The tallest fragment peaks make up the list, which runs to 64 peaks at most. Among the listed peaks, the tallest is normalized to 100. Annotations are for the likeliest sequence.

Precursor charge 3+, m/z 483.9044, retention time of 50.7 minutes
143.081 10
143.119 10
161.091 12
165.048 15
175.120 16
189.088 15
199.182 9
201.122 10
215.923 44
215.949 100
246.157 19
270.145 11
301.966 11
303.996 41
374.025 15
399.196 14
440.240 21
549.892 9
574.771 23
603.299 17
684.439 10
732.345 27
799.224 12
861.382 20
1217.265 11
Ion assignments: 175.120 is y1 | 246.157 is y2 | 440.240 is y4 | 603.299 is y5 | 732.345 is y6 | 861.382 is y7 | 574.771 is y10^2+ | 189.088 is b2 | 161.091 is a2
Likeliest peptide: STLSSLEEYGHAR - 0.99
Modifications: none; Molecular formula: C61H96N18O23; Precursor mass error: +1.2 ppm; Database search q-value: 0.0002; Taxon: Danio rerio; Measured neutral mass: 1448.691 Da; Residues whose order the peaks leave open: S1-T2, S4-L6, G10-H11

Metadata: The sample was prepared from Danio rerio. Protease used: trypsin. Spectra were acquired by HCD fragmentation; the instrument was Q Exactive HF.